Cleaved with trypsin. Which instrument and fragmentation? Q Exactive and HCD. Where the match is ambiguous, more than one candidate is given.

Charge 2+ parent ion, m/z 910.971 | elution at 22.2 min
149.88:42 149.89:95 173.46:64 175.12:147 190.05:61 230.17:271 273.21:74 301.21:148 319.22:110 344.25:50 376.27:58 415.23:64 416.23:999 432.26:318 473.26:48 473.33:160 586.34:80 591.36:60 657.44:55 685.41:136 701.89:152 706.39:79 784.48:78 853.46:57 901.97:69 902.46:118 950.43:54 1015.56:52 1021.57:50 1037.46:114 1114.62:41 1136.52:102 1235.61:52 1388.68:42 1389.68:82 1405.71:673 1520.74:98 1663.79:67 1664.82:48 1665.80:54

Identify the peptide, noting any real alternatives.
1. (+229.16)-AN(+0.98)GLVVSGSVC(+57.02)DASVR 99%

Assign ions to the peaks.
175.12 [y1 +R], 432.26 [y4 +ASV], 950.43 [y9], 1037.46 [y10 +S], 1136.52 [y11 +V], 1235.61 [y12 +V], 1405.71 [y14 +GL], 1520.74 [y15 +N(+0.98)], 301.21 [b1 +(+229.16)-A], 416.23 [b2 +N(+0.98)], 473.26 [b3 +G], 586.34 [b4 +L], 685.41 [b5 +V], 784.48 [b6 +V], 1015.56 [b9 +SGS], 1114.62 [b10 +V], 1389.68 [b12 +C(+57.02)D], 415.23 [y4-17], 1388.68 [y14-17], 273.21 [a1], 901.97 [precursor-18(2+)], 902.46 [precursor-17(2+)], 230.17 [whole tag]

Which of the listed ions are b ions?
b1, b2, b3, b4, b5, b6, b9, b10 and b12.

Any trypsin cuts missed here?
Missed cleavages: none.

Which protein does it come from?
Tropinone reductase homolog At5g06060 (At5g06060, Q9LHT0), residues 57 to 72.

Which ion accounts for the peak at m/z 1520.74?
m/z 1520.74, ion y15, the last 15 residues (NGLVVSGSVCDASVR), charge 1+.